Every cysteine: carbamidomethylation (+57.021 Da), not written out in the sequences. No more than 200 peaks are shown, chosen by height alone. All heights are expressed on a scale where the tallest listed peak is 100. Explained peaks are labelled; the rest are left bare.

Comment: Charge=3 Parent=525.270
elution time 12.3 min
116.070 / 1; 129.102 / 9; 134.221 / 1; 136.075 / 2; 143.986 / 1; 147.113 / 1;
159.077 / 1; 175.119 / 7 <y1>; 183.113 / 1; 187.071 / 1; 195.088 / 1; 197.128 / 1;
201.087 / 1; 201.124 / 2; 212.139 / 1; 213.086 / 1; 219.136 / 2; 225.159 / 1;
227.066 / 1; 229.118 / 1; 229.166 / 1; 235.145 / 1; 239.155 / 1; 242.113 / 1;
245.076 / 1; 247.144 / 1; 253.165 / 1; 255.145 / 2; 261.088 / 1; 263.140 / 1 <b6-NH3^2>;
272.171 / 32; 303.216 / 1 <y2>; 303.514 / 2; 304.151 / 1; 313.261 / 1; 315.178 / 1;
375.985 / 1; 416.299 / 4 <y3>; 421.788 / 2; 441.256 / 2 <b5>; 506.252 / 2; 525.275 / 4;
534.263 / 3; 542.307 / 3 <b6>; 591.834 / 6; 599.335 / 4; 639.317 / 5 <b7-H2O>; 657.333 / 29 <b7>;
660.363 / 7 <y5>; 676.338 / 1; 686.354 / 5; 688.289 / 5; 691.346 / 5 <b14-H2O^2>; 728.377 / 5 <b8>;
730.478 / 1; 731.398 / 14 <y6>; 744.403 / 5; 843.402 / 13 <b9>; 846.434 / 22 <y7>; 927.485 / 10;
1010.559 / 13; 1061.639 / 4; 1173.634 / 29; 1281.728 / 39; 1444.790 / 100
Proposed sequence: GRGGLTDADAEDLKR, very high
Modifications: none
Chemical formula: C63H108N22O25
Calculated mass: 1572.7856 Da
Backbone bonds with an ion: 9 of 14
Protein: Uncharacterized protein (CHLRE_10g452450v5, A0A2K3DB95)
Residues: 525-539

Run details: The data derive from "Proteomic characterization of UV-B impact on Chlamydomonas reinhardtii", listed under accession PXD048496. Sample origin: Chlamydomonas reinhardtii. The study examines how UV-B exposure changes the proteome of the green alga Chlamydomonas reinhardtii, with attention to photoprotection and light-harvesting complex proteins. Cells were exposed to UV-B or kept under a UV-B-blocking filter, both under dim white light, for 16 h, in three biological replicates each. Experimental condition: material: cells, membrane-enriched pellet; treatment: control (UV-B blocked); time: 16 h; medium: High Salt Medium. The peptides come from proteins digested with trypsin. Spectra were acquired on Q Exactive HF.